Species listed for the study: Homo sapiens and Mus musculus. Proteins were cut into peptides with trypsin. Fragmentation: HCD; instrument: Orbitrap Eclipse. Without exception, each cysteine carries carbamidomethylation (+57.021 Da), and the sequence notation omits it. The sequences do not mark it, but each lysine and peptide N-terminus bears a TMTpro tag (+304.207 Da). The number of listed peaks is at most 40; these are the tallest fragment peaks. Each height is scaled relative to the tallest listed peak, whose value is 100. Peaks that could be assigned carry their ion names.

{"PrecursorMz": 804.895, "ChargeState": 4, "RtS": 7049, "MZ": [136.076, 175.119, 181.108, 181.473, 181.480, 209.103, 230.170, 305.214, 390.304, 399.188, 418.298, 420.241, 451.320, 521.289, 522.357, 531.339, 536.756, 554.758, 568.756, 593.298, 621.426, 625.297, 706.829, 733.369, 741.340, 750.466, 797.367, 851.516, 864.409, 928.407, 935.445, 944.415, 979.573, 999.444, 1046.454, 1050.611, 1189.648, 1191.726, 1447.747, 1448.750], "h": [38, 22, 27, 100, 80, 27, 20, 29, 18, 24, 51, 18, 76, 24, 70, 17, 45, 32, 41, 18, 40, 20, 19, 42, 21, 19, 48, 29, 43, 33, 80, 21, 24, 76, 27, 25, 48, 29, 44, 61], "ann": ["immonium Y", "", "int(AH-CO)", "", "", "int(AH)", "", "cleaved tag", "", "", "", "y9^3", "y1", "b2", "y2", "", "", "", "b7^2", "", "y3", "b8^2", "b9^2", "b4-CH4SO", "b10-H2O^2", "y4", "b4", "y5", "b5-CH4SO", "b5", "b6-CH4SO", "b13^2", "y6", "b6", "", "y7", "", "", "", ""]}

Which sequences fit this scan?
SEM[Oxidation]EMAHLYSLCDAAHAQTEVAK
Estimated probability: 99%
Competing matches: -

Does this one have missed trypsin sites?
No missed sites.

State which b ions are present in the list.
b2, b4, b5, b6, b7, b8, b9 and b13.

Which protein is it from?
Mitochondrial import receptor subunit TOM70 (TOMM70, O94826, Homo sapiens), residues 577 to 599; the same sequence is also encoded elsewhere (other genes: 2).

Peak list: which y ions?
y1, y2, y3, y4, y5, y6, y7 and y9.